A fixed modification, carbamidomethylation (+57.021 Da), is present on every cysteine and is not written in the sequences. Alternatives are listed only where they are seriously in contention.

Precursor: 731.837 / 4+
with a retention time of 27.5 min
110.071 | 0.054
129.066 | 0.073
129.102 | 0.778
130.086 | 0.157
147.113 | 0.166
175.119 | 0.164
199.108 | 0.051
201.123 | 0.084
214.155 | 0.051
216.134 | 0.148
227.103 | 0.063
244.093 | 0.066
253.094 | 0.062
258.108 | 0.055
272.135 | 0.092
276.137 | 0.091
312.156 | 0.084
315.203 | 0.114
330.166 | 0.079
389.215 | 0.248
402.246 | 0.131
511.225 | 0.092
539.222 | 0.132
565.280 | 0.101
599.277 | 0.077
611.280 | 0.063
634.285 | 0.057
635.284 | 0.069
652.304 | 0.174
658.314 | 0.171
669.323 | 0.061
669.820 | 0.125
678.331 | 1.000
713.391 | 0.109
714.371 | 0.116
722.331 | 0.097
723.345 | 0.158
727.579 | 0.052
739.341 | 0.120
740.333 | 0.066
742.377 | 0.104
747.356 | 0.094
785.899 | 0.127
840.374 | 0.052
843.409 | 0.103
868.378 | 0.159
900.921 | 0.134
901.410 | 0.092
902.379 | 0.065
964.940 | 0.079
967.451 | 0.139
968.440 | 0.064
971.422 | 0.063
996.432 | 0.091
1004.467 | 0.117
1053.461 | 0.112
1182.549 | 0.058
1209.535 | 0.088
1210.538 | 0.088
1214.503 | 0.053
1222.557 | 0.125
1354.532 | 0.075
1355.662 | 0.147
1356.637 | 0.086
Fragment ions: {"147.113": "y1 +K", "389.215": "y4 +GGQ", "658.314": "y7 +PGD", "565.280": "y11++", "1355.662": "y13 +PE", "678.331": "y13++", "742.377": "y14++ +K", "785.899": "y15++ +S", "843.409": "y16++ +D", "900.921": "y17++ +D", "964.940": "y19++ +GA", "539.222": "b5", "652.304": "b6 +L", "739.341": "b7 +S", "868.378": "b8 +E", "996.432": "b9 +Q", "1053.461": "b10 +G", "1354.532": "b13 +ADD", "1182.549": "b22++", "129.102": "y1-H2O", "130.086": "y1-NH3", "669.323": "y13-H2O++", "669.820": "y13-NH3++", "634.285": "b6-H2O", "635.284": "b6-NH3", "511.225": "a5", "968.440": "a9", "727.579": "precursor-NH3++++", "129.066": "GA internal", "199.108": "PE-CO internal", "201.123": "LS internal", "216.134": "SK internal", "227.103": "PE internal", "244.093": "QD internal", "253.094": "DH internal", "258.108": "EQ internal", "272.135": "DR internal", "312.156": "LSE-H2O internal", "330.166": "LSE internal", "599.277": "PETDR internal", "110.071": "imm(H)"}
Proposed peptides:
1. ASQDHLSEQGADDSKPETDRVPGDGGQK - 99%
Explained intensity: 72% | Cleavages seen: 16 of 27 | From protein: Break repair meiotic recombinase recruitment factor 1 (BRME1, Q0VDD7) | Protein's organism: Homo sapiens | Residues whose order the peaks leave open: A1-H5, P16-E17, T18-V21, G23-D24, G25-Q27

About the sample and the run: The sample material stems from Homo sapiens. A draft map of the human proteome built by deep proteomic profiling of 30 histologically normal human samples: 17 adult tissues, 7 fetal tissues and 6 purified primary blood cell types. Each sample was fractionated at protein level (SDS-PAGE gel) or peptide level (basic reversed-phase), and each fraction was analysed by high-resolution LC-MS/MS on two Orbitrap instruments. Recorded for this sample: clinical group: histologically normal; time: adult; material: testis; extract: basic reversed-phase peptide fractionation; method: basic reversed-phase fractionation, LTQ Orbitrap Elite; fraction: 10. The peptides come from proteins digested with trypsin. Ion dissociation was performed by HCD.